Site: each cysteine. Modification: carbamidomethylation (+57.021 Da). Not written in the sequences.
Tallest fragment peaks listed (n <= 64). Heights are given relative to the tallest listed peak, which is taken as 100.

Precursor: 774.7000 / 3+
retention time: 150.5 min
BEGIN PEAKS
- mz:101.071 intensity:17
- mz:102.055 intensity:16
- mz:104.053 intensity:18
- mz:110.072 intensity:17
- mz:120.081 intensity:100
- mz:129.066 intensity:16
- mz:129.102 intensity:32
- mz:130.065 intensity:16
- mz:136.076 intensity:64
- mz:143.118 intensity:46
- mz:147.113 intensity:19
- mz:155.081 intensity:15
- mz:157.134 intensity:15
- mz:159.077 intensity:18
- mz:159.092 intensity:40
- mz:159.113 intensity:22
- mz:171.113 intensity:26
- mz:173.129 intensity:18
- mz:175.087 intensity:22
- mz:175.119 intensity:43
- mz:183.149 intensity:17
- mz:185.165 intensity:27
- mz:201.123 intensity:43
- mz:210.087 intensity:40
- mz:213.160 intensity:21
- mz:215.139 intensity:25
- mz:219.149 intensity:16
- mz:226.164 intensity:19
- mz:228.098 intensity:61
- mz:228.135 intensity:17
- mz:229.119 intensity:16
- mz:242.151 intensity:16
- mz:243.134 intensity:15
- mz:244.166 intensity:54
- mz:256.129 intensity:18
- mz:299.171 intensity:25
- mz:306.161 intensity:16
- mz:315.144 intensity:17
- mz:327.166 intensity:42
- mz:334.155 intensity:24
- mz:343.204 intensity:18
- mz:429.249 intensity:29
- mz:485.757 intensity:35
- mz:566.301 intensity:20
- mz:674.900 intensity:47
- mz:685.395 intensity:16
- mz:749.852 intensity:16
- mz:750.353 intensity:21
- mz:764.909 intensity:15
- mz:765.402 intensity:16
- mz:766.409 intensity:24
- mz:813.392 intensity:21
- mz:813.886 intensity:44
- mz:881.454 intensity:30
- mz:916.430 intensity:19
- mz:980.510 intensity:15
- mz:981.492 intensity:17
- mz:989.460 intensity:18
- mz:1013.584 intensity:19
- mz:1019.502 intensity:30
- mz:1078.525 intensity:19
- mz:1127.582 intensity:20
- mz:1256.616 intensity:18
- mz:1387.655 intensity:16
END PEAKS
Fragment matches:
m/z 101.071: immonium Q
m/z 102.055: immonium E
m/z 104.053: immonium M
m/z 110.072: immonium H
m/z 120.081: immonium F
m/z 129.102: y_1-18
m/z 147.113: y_1
m/z 159.077: b_2
m/z 159.092: immonium W
m/z 228.098: b_3-18
m/z 244.166: y_2
m/z 327.166: b_4-18
m/z 429.249: y_4
m/z 566.301: y_5
m/z 749.852: y_13-17^2+
m/z 750.353: y_13-17^2+ iso1
m/z 766.409: y_7
m/z 813.886: y_14-18^2+
m/z 881.454: y_8
m/z 980.510: y_9
m/z 989.460: y_16^2+
m/z 1127.582: y_10
m/z 1256.616: y_11
m/z 1387.655: y_12
Candidate: ASSVFWQ(+0.98)QMEFVDSLHGQPK
Est. probability: 55%
Other candidates: ASSVFWQQ(+0.98)MEFVDSLHGQPK 40%
The site of the modification is ambiguous.
Taxon: Homo sapiens; Neutral mass: 2321.078 Da

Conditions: The sample under study is from Homo sapiens. Protease used: trypsin. Fragmentation used: HCD.